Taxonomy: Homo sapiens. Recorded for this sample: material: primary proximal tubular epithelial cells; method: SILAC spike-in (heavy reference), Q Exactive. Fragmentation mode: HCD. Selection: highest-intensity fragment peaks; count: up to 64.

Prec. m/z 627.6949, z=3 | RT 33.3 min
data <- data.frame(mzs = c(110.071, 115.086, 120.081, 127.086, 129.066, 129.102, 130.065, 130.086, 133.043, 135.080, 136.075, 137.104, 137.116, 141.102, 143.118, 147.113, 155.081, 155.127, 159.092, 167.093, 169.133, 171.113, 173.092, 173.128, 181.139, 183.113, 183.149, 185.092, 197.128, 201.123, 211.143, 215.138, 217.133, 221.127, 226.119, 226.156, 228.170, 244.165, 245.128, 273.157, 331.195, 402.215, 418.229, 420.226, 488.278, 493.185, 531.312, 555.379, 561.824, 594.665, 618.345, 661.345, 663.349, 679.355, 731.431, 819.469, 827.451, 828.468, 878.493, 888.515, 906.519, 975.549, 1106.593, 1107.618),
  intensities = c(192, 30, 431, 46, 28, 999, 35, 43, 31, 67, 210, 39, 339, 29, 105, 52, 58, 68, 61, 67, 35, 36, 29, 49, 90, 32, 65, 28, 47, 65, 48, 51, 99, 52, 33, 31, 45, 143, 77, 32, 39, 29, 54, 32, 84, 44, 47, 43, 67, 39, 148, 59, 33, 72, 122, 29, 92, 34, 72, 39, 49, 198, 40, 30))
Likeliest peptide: VKGSKFKMPFLSISSPK 99%
Modifications: none; Elemental formula: C88H145N21O22S; Precursor mass error: +1.9 ppm; Matched intensity: 51%; Precursor neutral mass: 1880.063 Da; Order not fixed by the main ion series: V1-K2, G3-K7
Identified fragments: 129.102 -> y1-H2O, 120.081 -> immonium F, 975.549 -> y9, 618.345 -> y6, 244.165 -> y2, 731.431 -> y7, 827.451 -> y15++, 488.278 -> y9++, 878.493 -> y8, 418.229 -> y4, 147.113 -> y1, 906.519 -> b8, 211.143 -> b2-NH3, 531.312 -> y5, 228.170 -> b2, 130.086 -> y1-NH3, 1106.593 -> y10, 888.515 -> b8-H2O, 331.195 -> y3, 420.226 -> int(GSKF), 273.157 -> int(KGS), 226.156 -> y2-H2O